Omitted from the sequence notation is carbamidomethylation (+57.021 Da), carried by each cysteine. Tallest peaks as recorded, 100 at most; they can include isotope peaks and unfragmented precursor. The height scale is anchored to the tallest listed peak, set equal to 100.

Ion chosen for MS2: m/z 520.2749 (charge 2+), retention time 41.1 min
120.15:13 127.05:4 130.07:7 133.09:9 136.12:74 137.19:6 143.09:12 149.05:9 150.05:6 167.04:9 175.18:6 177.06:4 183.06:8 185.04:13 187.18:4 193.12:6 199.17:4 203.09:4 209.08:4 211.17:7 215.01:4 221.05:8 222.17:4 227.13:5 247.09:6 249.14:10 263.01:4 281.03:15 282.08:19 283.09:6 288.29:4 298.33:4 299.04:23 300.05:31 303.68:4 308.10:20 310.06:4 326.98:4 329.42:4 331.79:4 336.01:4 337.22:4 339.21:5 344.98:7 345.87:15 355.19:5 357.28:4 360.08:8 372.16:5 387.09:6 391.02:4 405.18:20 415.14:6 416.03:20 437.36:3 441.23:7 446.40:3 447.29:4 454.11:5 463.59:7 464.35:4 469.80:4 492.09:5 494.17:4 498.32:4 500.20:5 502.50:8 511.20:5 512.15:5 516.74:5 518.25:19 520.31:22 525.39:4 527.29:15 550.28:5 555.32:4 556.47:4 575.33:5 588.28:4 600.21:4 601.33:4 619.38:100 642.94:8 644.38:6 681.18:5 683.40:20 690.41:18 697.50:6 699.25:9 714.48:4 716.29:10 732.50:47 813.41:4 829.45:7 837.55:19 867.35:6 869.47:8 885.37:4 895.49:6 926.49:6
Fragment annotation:
y1: 185.04
y3: 405.18
y4: 518.25
y5: 619.38
y6: 732.50
y7: 895.49
b3: 308.10
y1-H2O: 167.04
y5-H2O: 601.33
y6-H2O: 714.48
b2-H2O: 127.05
imm. Y: 136.12
Proposed peptide: SGYITIGYR[+10.0083], confident
Modified residues: a heavy SILAC label on R9
Formula: C41[13C]6H72N8[15N]4O14
Mass error: -2.0 ppm
Residues whose order the peaks leave open: S1-G2, G7-Y8

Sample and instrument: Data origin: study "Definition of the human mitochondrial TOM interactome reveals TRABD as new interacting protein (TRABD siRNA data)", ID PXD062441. The origin of the sample is Homo sapiens. SILAC-labelled HEK293 Flp-In T-REx cells, siRNA knockdown for 72 h, equal lysate amounts mixed, urea lysis, reduction/alkylation, tryptic in-solution digestion; Vanquish Neo UHPLC coupled to Orbitrap Ascend Tribrid. Conditions of this sample: strain: HEK293 Flp-In T-REx; material: whole cell lysate; medium: SILAC DMEM high glucose with 10% dialyzed FBS; time: 72 h after siRNA transfection; silac mix: TRABD siRNA versus non-targeting siRNA. Enzyme used for proteolysis: trypsin. Instrument used: Orbitrap Ascend. Fragmentation used: HCD. MS2 resolution: low (0.5 m/z tolerance).